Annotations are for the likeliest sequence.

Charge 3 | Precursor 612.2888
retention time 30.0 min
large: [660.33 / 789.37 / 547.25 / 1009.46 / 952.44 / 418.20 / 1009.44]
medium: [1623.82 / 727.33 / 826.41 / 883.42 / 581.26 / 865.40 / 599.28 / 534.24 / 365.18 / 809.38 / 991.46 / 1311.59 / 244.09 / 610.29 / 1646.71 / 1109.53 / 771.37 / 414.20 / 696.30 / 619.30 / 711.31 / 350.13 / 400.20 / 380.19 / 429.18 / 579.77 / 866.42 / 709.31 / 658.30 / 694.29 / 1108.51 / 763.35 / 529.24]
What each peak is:
- 244.09: internal-NE
- 400.20: y3-18
- 414.20: b4
- 418.20: y3
- 429.18: internal-NEGQ
- 547.25: y4
- 599.28: b6
- 660.33: y5
- 727.33: b7
- 789.37: y6
- 809.38: b8-17
- 826.41: b8
- 883.42: b9
- 952.44: y7
- 991.46: y8-18
- 1009.46: y8
- 1108.51: y9
Likeliest peptide: GLNEGQQVGYELEQDR
Chance of being right: 99%
Precursor error: -2.6 ppm
Source protein: Cold shock protein (cspC, D9HP82)
Location: 148-163
Neutral mass: 1833.845 Da

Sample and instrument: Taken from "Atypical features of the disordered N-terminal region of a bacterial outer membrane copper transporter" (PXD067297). Biological source: Caulobacter vibrioides NA1000. Sample conditions: strain: NA1000; medium: PYE. Proteolysis was carried out with trypsin. Mass spectrometer used: timsTOF Pro.